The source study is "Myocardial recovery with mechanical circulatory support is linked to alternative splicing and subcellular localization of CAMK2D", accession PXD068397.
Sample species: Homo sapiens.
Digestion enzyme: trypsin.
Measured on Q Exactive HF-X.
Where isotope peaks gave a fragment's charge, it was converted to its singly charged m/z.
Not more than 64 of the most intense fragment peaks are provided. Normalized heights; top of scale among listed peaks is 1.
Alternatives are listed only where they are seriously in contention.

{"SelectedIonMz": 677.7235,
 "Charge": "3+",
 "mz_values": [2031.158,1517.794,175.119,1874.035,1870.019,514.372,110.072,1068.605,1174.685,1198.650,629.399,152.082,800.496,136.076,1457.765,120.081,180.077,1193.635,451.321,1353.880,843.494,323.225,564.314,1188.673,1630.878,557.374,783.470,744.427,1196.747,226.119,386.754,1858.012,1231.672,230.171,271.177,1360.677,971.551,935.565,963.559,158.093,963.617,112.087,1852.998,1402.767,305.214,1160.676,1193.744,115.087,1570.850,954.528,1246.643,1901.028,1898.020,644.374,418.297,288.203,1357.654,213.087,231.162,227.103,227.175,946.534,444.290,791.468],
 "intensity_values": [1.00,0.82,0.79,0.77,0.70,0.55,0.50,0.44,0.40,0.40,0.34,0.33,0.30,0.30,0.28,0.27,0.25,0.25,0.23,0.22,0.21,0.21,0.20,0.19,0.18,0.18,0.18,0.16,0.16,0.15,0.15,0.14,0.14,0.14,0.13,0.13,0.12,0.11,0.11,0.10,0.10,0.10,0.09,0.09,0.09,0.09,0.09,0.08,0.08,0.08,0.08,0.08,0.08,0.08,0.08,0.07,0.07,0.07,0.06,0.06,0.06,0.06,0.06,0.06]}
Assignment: (+304.21)-RLPEYPQVDDLLLR (confidence 0.99)
Modifications: a TMTpro tag on the N-terminus
Formula: C86[13C]7H152N22[15N]2O26
Calculated monoisotopic mass: 2030.1485 Da
Share of listed intensity explained: 55%
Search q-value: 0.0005
Neutral mass: 2030.149 Da
Residues the ladder does not order: P3-E4
Peak identities: 2031.158: precursor, 1517.794: b10, 175.119: y1, 514.372: y4, 1068.605: y9, 629.399: y5, 800.496: b4, 136.076: imm Y, 1457.765: y12, 843.494: y7, 1188.673: b7, 1630.878: b11, 557.374: b2-NH3, 783.470: b4-NH3, 744.427: y6, 226.119: int. PQ, 1231.672: y10, 271.177: y2-NH3, 971.551: y8, 935.565: a5, 963.559: b5, 158.093: y1-NH3, 112.087: imm R-NH3, 1402.767: b9, 305.214: intact tag, 1160.676: a7, 1570.850: y13, 954.528: y8-NH3, 644.374: b8²⁺, 288.203: y2, 231.162: b1²⁺, 227.103: int. PE, 227.175: int. LL, 946.534: b5-NH3